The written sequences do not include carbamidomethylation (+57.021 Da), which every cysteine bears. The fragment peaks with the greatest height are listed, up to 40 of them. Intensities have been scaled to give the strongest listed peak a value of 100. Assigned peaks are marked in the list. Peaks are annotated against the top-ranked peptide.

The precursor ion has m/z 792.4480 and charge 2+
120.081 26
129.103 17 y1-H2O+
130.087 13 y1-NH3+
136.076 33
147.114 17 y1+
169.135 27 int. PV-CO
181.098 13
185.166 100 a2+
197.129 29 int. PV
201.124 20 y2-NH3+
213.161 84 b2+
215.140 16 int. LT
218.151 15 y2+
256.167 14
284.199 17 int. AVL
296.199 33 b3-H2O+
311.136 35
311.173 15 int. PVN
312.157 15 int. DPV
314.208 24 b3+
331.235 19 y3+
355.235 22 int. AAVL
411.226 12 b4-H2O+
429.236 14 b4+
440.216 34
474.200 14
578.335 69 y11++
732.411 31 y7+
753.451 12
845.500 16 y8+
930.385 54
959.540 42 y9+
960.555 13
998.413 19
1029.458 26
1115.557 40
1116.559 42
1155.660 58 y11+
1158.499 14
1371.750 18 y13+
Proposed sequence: VLTDPVNLCAAVLAK
Estimated probability: 0.99
PTMs: only the fixed ones | Calculated mass: 1582.8753 Da | Mass error: +3.9 ppm | Bonds covered: 9 of 14 | Protein match: UDP-glucuronosyltransferase 1A3 (UGT1A3, P35503) | Location: 149-163 | Species: Homo sapiens | Neutral mass: 1582.881 Da | Order not shown by the fragments: V1-L2, P5-V6, C9-V12

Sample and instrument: Sample species: Homo sapiens. Conditions of this sample: method: Q Exactive, LC-MS/MS. Fragmentation: HCD.